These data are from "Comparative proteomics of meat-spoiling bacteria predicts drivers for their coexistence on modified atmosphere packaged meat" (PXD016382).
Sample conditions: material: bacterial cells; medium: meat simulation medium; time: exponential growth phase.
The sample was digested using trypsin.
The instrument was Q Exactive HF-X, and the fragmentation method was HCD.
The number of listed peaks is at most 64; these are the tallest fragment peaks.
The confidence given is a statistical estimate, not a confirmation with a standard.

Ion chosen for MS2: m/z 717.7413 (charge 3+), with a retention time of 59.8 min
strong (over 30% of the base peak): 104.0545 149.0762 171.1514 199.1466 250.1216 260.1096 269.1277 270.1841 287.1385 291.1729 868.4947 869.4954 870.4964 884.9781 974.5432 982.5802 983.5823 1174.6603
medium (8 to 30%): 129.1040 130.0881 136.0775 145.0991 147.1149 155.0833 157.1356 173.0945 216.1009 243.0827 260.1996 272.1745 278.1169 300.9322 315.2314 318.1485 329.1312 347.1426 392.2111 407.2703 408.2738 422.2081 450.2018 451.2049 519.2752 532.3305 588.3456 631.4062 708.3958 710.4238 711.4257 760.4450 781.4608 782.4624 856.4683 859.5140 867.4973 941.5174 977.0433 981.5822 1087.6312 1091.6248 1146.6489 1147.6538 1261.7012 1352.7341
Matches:
1) VVAIGPYVNFFLDKPVTSGK (0.99)
Mods: none; Calculated monoisotopic mass: 2150.1776 Da; Precursor mass error: +11.4 ppm; Intensity explained: 28%; Bonds covered: 10 of 19; Precursor neutral mass: 2150.202 Da
Assigned peaks:
* 147.1149 = y1
* 291.1729 = y3
* 588.3456 = y6
* 1091.6248 = y10
* 1352.7341 = y12
* 856.4683 = y15^2
* 884.9781 = y16^2
* 941.5174 = y17^2
* 977.0433 = y18^2
* 199.1466 = b2
* 270.1841 = b3
* 974.5432 = b18^2
* 129.1040 = y1-H2O
* 130.0881 = y1-NH3
* 171.1514 = a2
* 318.1485 = internal-GPY
* 136.0775 = Y immonium